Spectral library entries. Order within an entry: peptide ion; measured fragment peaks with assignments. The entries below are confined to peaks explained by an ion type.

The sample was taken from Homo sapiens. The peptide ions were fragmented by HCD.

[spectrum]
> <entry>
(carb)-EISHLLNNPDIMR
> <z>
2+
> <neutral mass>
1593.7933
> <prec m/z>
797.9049
ProductMz,int,Annotation
1309.667,10,y11
1222.635,14,y10
1085.577,63,y9
1068.550,5,y9-NH3
972.493,89,y8
955.465,5,y8-NH3
859.410,43,y7
842.382,7,y7-NH3
745.366,17,y6
728.341,7,y6-NH3
631.324,26,y5
623.316,13,b5
614.296,8,y5-NH3
595.321,4,a5
534.274,3,y4
510.231,27,b4
492.220,22,b4-H2O
482.236,12,a4
451.267,5,internal ISHL
439.230,4,internal LNNP
419.244,46,y3
373.172,8,b3
355.162,5,b3-H2O
338.183,24,internal ISH
326.171,6,internal PDI
320.172,7,internal ISH-H2O
306.160,11,y2
289.133,5,y2-NH3
286.140,18,b2
258.145,6,a2
251.150,17,internal HL
229.093,16,internal NN
225.098,32,internal SH
223.155,15,internal HL-CO
213.087,4,internal PD
207.087,6,internal SH-H2O
201.123,4,internal IS
197.103,18,internal SH-CO
175.119,31,y1
173.056,45,b1
145.061,13,a1
110.071,100,imm. H
102.055,7,imm. E
Match probability: 99%

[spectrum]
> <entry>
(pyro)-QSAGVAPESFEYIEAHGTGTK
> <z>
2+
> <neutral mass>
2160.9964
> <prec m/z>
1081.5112
ProductMz,int,Annotation
1736.814,16,y16
1665.778,76,y15
1647.764,8,y15-H2O
1568.725,6,y14
1439.682,17,y13
1352.652,11,y12
1205.579,17,y11
1187.573,3,y11-H2O
1076.540,21,y10
913.476,15,y9
868.911,23,y16^2
860.404,4,y16-NH3^2
833.392,55,y15^2
824.391,7,y15-H2O^2
800.391,23,y8
782.380,4,y8-H2O
753.309,7,internal PESFEY
720.345,6,y13^2
671.348,18,y7
600.311,22,y6
590.246,13,internal PESFE
497.236,35,b6
469.241,4,a6
463.251,18,y5
426.199,100,b5
406.230,3,y4
398.204,91,a5
327.130,63,b4
314.135,12,internal PES
305.182,6,y3
299.134,5,a4
298.139,7,internal APE
296.124,4,internal PES-H2O
270.109,11,b3
228.134,5,internal AGV
227.103,12,internal PE
199.108,5,internal PE-CO
169.097,4,internal AP
147.113,6,y1
129.102,10,y1-H2O
Match probability: 99%

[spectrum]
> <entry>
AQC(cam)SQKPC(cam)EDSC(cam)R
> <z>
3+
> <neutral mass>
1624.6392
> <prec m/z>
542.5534
ProductMz,int,Annotation
1051.427,5,y8
923.335,66,y7
769.291,18,y12-NH3^2
713.779,100,y11^2
705.264,5,y11-NH3^2
704.769,4,y11-H2O^2
633.761,25,y10^2
581.736,3,y9-NH3^2
537.211,6,y4
526.217,5,y8^2
462.170,5,y7^2
422.180,11,y3
376.128,7,internal QC(cam)S
360.134,4,b3
358.117,4,internal QC(cam)S-H2O
248.070,4,internal C(cam)S
216.098,4,internal SQ
200.103,46,b2
183.077,34,b2-NH3
175.119,6,y1
133.043,6,imm. C(cam)
101.072,6,imm. Q
Match probability: 99%

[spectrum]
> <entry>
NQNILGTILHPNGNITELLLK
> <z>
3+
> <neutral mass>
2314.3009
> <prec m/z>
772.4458
ProductMz,int,Annotation
1348.753,14,y12
1211.704,64,y11
1037.109,51,y19^2
1028.573,9,b19^2
980.088,23,y18^2
923.545,86,y17^2
867.002,53,y16^2
674.879,13,y12^2
606.351,11,y11^2
470.235,38,b4
442.242,11,a4
373.281,8,y3
357.152,58,b3
340.126,16,b3-NH3
260.197,14,y2
251.150,9,internal LH
243.109,100,b2
228.135,11,internal NI
226.083,47,b2-NH3
200.140,17,internal NI-CO
187.145,9,y3^2
147.113,24,y1
130.086,11,y1-NH3
129.103,47,y1-H2O
110.072,24,imm. H
102.056,14,imm. E
101.072,8,imm. Q
Match probability: 99%